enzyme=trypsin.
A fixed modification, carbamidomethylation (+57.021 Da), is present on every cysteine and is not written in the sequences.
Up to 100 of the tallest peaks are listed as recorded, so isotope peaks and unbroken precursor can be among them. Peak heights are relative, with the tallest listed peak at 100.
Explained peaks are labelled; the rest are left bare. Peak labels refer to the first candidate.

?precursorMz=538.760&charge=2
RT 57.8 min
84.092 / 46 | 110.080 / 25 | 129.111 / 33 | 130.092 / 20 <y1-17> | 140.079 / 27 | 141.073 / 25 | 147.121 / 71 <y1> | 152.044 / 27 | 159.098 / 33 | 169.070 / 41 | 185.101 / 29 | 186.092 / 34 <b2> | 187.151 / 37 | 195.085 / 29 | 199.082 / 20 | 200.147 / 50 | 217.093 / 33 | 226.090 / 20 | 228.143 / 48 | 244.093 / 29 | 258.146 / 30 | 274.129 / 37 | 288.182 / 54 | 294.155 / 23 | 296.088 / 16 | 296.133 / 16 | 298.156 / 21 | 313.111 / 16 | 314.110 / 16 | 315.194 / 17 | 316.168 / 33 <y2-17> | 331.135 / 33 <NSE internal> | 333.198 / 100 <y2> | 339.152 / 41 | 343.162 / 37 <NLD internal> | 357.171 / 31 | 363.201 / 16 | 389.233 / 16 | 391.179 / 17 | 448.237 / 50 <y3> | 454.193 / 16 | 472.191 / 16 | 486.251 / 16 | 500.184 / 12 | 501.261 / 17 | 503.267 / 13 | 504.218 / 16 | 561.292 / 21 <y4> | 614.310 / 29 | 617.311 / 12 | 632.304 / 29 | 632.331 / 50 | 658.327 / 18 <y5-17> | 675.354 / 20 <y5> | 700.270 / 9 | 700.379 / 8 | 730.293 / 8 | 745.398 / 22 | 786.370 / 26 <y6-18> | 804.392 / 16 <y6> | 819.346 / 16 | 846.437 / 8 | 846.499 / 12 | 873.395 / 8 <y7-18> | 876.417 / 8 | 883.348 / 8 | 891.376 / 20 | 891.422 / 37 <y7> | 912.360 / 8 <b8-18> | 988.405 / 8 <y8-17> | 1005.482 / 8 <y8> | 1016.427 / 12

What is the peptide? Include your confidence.
ANSENLDWK, probability 0.99

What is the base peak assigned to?
mz=333.198; ion=y2; description=the last 2 residues (WK), charge 1+

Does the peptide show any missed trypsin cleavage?
Missed sites: 0.